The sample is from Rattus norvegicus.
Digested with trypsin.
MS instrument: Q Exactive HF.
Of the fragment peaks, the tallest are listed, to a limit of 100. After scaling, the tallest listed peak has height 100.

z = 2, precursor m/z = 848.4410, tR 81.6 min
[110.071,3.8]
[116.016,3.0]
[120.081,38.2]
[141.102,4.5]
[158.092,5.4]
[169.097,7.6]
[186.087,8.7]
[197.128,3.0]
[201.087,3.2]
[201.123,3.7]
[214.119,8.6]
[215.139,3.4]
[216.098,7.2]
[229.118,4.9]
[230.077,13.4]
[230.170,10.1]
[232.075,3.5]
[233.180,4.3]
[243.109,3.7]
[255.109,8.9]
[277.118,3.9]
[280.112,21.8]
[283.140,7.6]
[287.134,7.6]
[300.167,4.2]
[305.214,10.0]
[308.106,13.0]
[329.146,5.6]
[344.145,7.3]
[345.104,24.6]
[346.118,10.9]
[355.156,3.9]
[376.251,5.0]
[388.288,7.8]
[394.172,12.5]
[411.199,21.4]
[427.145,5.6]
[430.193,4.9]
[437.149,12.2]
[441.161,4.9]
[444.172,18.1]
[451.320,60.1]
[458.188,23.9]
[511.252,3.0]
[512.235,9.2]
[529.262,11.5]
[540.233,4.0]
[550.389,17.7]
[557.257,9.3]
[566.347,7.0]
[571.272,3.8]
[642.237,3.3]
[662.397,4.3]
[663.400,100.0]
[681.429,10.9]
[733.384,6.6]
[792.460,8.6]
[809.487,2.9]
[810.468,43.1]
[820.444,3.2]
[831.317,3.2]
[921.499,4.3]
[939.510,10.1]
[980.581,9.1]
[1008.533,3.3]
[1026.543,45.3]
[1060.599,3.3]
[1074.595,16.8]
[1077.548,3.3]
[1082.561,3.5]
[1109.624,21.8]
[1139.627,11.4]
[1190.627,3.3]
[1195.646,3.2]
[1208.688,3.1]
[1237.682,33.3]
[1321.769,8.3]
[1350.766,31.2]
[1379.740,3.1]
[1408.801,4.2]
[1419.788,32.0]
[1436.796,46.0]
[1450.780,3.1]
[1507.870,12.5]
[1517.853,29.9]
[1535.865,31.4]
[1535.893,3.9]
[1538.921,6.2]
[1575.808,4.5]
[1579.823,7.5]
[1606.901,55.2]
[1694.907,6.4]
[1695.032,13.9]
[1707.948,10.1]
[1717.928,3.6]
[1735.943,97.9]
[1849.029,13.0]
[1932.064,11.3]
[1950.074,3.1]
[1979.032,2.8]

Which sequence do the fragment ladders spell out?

Precursor m/z = 848.4410, charge = 2+, neutral mass = 1694.867 Da.

Starting from water plus a proton (19.018), the y series reads from the C-terminus:
y1 451.320: +432.302 = K(+304.21)
y2 566.347: +115.027 = D
y3 663.400: +97.053 = P
y4 810.468: +147.068 = F
y5 939.510: +129.042 = E
y6 1026.543: +87.033 = S
y7 1139.627: +113.084 = L/I
Difference between MH+ and the last y ion: 556.25 = a stretch that the mass alone does not identify

b ions: N-terminus first, starting mass one proton (1.007):
b2 214.119: +213.112 = a gap (could be G + R, or N + V, in either order)
b3 329.146: +115.027 = D
b4 444.172: +115.026 = D
b5 557.257: +113.085 = L/I

These steps get as far as [213.112]DDLLSEFPDK(tmtpro), leaving the gaps open. Leu and Ile weigh the same, so both are written L.

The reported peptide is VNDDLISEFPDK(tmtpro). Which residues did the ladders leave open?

213.112 = VN (calculated 213.111)
Its calculated mass is 1694.869 Da, and the precursor gives 1694.867.

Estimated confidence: firm
Fragment assignments: F immonium at 120.08 | b2 at 214.12 | whole tag at 305.21 | b3 at 329.15 | int DDL at 344.15 | int NDD at 345.10 | b4-NH3 at 427.15 | b4 at 444.17 | y1 at 451.32 | int NDDL at 458.19 | a5 at 529.26 | b5-NH3 at 540.23 | b5 at 557.26 | y2 at 566.35 | y3 at 663.40 | y4-H2O at 792.46 | y4 at 810.47 | y5-H2O at 921.50 | y5 at 939.51 | y6-H2O at 1008.53 | y6 at 1026.54 | y7 at 1139.63